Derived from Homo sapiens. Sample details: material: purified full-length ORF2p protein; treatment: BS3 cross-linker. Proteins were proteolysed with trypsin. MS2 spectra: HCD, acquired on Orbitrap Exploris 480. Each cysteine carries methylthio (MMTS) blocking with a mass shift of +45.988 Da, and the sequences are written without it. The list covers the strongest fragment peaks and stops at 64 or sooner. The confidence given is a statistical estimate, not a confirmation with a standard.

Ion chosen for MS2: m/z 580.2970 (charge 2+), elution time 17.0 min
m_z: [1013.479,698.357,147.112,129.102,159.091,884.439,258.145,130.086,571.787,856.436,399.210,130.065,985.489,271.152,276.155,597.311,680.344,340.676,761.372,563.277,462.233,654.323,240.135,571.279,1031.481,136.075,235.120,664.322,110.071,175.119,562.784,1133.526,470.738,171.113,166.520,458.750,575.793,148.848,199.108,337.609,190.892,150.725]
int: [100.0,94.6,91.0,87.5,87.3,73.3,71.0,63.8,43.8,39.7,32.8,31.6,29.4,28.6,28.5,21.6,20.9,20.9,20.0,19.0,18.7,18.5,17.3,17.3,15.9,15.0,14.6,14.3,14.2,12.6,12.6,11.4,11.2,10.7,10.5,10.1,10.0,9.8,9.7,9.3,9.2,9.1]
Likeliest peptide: NRQPTTWEK
Estimated confidence: very strong
Chemical formula: C50H78N16O16; Explained intensity: 80%; Bonds covered: 7 of 8; Protein: LINE-1 retrotransposable element ORF2 protein (O00370); Organism: Homo sapiens; Residues the ladder does not order: N1-R2
Labelled peaks: y1-H2O at 129.102; y1-NH3 at 130.086; y1 at 147.112; imm(W) at 159.091; int PT-CO at 171.113; int PT at 199.108; y2-H2O at 258.145; b2 at 271.152; y2 at 276.155; b6-H2O²⁺ at 340.676; b3 at 399.210; y3 at 462.233; y4 at 563.277; precursor-NH3²⁺ at 571.787; b5 at 597.311; y5 at 664.322; b6-H2O at 680.344; b6 at 698.357; y6 at 761.372; a7 at 856.436; b7 at 884.439; a8 at 985.489; b8 at 1013.479